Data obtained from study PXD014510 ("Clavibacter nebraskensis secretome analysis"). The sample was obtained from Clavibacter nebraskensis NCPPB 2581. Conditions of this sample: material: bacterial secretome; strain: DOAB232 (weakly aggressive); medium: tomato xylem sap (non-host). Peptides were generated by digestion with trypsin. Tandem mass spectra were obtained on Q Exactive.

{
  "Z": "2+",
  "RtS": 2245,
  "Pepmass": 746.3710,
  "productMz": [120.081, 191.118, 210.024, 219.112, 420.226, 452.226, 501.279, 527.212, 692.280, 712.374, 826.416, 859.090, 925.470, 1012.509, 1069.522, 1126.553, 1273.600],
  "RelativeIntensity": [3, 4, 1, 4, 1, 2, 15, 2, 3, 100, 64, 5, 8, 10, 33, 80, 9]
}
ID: AFFGGSVNPNPGATR, probability 0.99
Modified residues: none
Monoisotopic mass: 1490.7266 Da
Error: +0.6 ppm
Bond coverage: 8 of 14
Protein: Conserved secreted protein,peptidoglycan-binding (CMN_01850, A0AAI8ZIZ0)
Measured neutral mass: 1490.727 Da
Order not fixed by the main ion series: A1-F2, P9-N10, P11-R15
Fragment assignments: y5+ = 501.279, y7+ = 712.374, y8+ = 826.416, y9+ = 925.470, y10+ = 1012.509, y11+ = 1069.522, y12+ = 1126.553, b2+ = 219.112, a2+ = 191.118, F immonium = 120.081